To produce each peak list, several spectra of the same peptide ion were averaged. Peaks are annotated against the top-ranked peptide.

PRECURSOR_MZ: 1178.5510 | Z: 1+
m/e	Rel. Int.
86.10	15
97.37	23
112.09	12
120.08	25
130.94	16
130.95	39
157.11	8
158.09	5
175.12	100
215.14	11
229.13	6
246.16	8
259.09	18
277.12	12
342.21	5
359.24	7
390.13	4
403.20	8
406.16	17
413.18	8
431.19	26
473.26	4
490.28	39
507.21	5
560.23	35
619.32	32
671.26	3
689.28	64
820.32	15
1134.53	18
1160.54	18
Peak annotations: [(175.12, "y1+"), (246.16, "y2+"), (359.24, "y3+"), (490.28, "y4+"), (619.32, "y5+"), (431.19, "b4+"), (560.23, "b5+"), (689.28, "b6+"), (820.32, "b7+"), (157.11, "y1-H2O+"), (671.26, "b6-H2O+"), (403.20, "a4+"), (1160.54, "parent-H2O+"), (259.09, "int(EE)"), (277.12, "int(FE)"), (390.13, "int(EEM)"), (406.16, "int(FEE)"), (507.21, "int(TFEE)"), (86.10, "imm L/I"), (112.09, "imm R-NH3"), (120.08, "imm F")]
Match: Q(-17.03)ATFEEMIAR, confident
Modifications: cyclisation to pyroglutamate on Q1
Formula: C51H79N13O17S
Explained intensity: 78%
Protein match: Large ribosomal subunit protein uL13 (rplM, P0AA10)
Residues: 86-95
Residues the ladder does not order: Q1-F4

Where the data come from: Sample origin: Escherichia coli. For these spectra the fragmentation method was HCD.